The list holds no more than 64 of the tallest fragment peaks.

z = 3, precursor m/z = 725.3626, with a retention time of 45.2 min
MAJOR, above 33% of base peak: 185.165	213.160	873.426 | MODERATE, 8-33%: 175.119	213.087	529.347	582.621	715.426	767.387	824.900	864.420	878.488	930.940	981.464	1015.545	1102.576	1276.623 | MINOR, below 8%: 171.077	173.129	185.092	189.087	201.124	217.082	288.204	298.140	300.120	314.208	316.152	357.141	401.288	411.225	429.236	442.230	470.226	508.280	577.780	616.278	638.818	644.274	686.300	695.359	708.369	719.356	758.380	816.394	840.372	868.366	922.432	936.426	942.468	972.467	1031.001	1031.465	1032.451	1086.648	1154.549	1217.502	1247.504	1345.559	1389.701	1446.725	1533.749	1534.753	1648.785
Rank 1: LVTDPDSGLC(pam)SHYWGAIIR (prob. 90%)
Modifications: propionamide on C10 | Mass error: +1.5 ppm | Bond coverage: 17 of 18 | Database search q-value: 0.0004 | Protein match: Afadin (AFDN, P55196) | Location: 802-820 | Observed mass: 2173.066 Da
Fragment assignments: 173.129 internal VT-CO | 175.119 y1 | 185.092 internal DP-CO | 185.165 a2 | 189.087 internal TD-CO | 201.124 internal VT | 213.087 internal DP | 213.160 b2 | 217.082 internal TD | 288.204 y2 | 298.140 internal VTD-H2O | 300.120 internal PDS | 314.208 b3 | 316.152 internal VTD | 357.141 internal PDSG | 401.288 y3 | 411.225 b4-H2O | 429.236 b4 | 470.226 internal PDSGL | 508.280 y8++ | 529.347 y5 | 638.818 y10++ | 644.274 internal PDSGLC(pam) | 695.359 y11++ | 715.426 y6 | 719.356 precursor-H2O+++ | 758.380 y13-H2O++ | 767.387 y13++ | 816.394 y14-NH3++ | 824.900 y14++ | 864.420 y15-H2O++ | 873.426 y15++ | 878.488 y7 | 922.432 y16-NH3++ | 930.940 y16++ | 972.467 y17-H2O++ | 981.464 y17++ | 1015.545 y8 | 1031.001 y18++ | 1102.576 y9 | 1276.623 y10 | 1389.701 y11 | 1446.725 y12 | 1648.785 y14

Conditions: Material from Homo sapiens was analysed. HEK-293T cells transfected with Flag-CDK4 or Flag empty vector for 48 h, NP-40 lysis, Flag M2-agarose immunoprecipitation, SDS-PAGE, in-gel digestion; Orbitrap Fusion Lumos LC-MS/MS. Sample details: strain: HEK-293T; material: cells; genotype: Flag empty vector; treatment: anti-Flag immunoprecipitation; time: 48 h after transfection; extract: Flag M2-agarose pull-down, SDS-PAGE. Protein cleavage by trypsin. Instrument = Orbitrap Fusion Lumos; fragmentation = HCD.